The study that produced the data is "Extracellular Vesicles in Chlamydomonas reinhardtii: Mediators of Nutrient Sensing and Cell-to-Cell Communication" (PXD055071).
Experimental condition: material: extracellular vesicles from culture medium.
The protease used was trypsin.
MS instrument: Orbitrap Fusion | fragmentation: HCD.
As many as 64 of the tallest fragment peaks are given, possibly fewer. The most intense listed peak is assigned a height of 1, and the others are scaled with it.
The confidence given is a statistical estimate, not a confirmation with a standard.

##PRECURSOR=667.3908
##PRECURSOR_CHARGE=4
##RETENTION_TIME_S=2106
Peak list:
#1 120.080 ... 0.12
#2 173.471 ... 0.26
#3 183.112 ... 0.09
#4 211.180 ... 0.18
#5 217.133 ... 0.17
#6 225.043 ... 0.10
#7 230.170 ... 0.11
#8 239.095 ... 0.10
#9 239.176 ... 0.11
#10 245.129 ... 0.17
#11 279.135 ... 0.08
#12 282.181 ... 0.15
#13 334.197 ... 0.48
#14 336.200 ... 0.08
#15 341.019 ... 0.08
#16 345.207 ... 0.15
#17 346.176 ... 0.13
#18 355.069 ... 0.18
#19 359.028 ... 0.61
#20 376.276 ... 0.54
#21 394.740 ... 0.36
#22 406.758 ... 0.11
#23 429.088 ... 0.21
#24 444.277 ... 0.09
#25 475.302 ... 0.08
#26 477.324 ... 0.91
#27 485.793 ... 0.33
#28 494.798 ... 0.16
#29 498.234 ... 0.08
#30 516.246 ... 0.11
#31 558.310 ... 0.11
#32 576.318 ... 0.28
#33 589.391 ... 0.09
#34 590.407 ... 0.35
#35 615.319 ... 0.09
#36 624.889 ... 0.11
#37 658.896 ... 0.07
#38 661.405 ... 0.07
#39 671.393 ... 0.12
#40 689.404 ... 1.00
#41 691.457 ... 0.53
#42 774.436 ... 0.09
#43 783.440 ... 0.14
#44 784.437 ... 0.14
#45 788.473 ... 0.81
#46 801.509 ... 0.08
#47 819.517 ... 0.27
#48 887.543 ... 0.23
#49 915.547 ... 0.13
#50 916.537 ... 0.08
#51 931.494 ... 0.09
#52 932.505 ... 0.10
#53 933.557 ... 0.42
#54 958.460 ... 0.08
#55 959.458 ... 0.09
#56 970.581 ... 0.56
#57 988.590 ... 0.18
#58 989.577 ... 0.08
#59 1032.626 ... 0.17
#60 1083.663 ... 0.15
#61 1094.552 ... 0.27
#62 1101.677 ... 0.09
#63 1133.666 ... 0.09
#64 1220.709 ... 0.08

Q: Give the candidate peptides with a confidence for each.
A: (+229.16)-SATSIVVTLPFTSTVNGATLTK(+229.16)
Confidence in the match: 99%
Close rivals: none found

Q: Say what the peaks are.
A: {"y1+ +K(+229.16)": 376.276, "y2+ +T": 477.324, "y3+ +L": 590.407, "y4+ +T": 691.457, "y6+ +GA": 819.517, "y7+ +N": 933.557, "y8+ +V": 1032.626, "y9+ +T": 1133.666, "y10+ +S": 1220.709, "y13++ +PFT": 783.440, "y17++": 989.577, "b4+": 576.318, "b5+ +I": 689.404, "b6+ +V": 788.473, "b7+ +V": 887.543, "b8+ +T": 988.590, "b9+ +L": 1101.677, "y6-H2O+": 801.509, "y7-H2O+": 915.547, "y7-NH3+": 916.537, "y13-H2O++": 774.436, "b4-H2O+": 558.310, "b5-H2O+": 671.393, "b8-H2O+": 970.581, "b9-H2O+": 1083.663, "a5+": 661.405, "internal-PF-CO": 217.133, "internal-PF": 245.129, "internal-PFT": 346.176, "F immonium": 120.080, "intact tag": 230.170}

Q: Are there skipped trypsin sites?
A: No.

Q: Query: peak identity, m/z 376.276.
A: The signal at m/z 376.276 corresponds to y1+, namely the last residue (K), charge 1+.

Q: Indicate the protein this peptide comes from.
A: Uncharacterized protein (CHLRE_09g392867v5, A0A2K3DCH9), residues 1373 to 1394; the same sequence is also encoded elsewhere (other genes: 1).